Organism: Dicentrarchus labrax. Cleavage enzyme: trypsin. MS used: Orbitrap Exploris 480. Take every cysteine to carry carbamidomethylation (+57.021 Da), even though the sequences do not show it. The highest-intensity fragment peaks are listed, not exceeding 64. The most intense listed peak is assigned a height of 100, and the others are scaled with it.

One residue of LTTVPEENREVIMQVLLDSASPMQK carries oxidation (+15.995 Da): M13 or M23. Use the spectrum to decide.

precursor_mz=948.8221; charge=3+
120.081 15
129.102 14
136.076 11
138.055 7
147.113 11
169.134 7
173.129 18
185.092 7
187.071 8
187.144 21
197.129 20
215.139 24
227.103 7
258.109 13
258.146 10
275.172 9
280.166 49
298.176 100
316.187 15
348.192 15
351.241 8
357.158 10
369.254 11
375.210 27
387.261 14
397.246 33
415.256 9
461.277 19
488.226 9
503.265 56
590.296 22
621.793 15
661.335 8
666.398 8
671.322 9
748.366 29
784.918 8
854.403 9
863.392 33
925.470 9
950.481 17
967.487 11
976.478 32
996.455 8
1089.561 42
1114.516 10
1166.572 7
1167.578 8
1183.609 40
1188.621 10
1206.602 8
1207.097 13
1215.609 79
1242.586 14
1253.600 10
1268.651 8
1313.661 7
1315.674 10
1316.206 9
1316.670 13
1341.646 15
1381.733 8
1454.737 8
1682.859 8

The ions y4 at 503.265, y8 at 863.392 and y10 at 1089.561 fit M13 and not M23. So it is M13: LTTVPEENREVIM(ox)QVLLDSASPMQK.

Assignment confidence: confident
Ions assigned: b3-H2O at 298.176, y21^2 at 1215.609, y4 at 503.265, y10 at 1089.561, y21-CH4SO^2 at 1183.609, b4-H2O at 397.246, y8 at 863.392, y9 at 976.478, y7 at 748.366, b2 at 215.139, y5 at 590.296, a2 at 187.144, b2-H2O at 197.129, b3 at 316.187, a4 at 387.261, y1-H2O at 129.102, y21-NH3^2 at 1207.097, y1 at 147.113, y23^2 at 1315.674, y2-NH3 at 258.146, internal PMQ at 357.158, y11 at 1188.621, y2 at 275.172, b4 at 415.256, b12 at 1381.733, b11 at 1268.651, y6 at 661.335, y21-H2O^2 at 1206.602, internal SP at 185.092, internal PE at 227.103